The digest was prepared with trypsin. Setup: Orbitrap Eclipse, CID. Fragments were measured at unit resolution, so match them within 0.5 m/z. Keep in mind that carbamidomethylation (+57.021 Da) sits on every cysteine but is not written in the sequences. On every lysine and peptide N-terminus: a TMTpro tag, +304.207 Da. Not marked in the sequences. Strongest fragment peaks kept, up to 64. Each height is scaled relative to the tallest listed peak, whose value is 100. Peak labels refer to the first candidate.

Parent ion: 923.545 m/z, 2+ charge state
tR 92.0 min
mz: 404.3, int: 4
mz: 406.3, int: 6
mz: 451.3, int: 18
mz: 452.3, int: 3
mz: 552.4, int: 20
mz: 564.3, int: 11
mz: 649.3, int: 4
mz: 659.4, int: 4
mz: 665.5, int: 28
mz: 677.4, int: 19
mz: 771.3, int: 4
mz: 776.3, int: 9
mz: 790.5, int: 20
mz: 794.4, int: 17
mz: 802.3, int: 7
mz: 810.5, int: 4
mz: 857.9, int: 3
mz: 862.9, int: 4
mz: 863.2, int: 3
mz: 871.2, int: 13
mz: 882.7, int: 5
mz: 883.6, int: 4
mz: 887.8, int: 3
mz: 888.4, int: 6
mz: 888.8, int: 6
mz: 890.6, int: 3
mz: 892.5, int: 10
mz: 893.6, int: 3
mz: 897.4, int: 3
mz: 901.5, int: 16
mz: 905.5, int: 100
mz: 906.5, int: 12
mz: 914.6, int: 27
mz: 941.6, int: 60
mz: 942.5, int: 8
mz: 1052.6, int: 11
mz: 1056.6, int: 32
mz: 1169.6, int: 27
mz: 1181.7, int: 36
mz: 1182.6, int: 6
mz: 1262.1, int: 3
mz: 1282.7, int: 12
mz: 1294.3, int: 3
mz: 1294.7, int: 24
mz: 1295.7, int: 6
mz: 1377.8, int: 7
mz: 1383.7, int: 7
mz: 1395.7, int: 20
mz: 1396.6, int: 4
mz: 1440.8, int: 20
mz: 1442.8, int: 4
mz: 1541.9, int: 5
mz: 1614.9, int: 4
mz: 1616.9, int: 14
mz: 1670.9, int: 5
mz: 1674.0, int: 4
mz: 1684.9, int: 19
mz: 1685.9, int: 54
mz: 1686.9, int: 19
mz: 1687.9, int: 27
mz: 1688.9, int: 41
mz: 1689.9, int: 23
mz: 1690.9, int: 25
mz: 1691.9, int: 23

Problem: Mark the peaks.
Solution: 406.3 b1+, 451.3 y1+, 452.3 y1+ 13C, 552.4 y2+, 564.3 b3+, 649.3 a4+, 659.4 b4-H2O+, 665.5 y3+, 677.4 b4+, 790.5 b5+, 794.4 y4+, 905.5 b6+, 906.5 b6+ 13C, 914.6 p-H2O++, 941.6 y5+, 942.5 y5+ 13C, 1052.6 b7+, 1056.6 y6+, 1169.6 y7+, 1181.7 b8+, 1182.6 b8+ 13C, 1282.7 y8+, 1294.7 b9+, 1295.7 b9+ 13C, 1377.8 b10-H2O+, 1383.7 y9+, 1395.7 b10+, 1396.6 b10+ 13C, 1440.8 y10+

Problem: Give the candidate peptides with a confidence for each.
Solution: TGTLLDFELTK (confidence 99%)

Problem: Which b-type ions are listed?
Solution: b1, b3, b4, b5, b6, b7, b8, b9 and b10.

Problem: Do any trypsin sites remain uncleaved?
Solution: No missed sites.

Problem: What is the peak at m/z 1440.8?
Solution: That peak, m/z 1440.8, is y10+: the last 10 residues (GTLLDFELTK), charge 1+.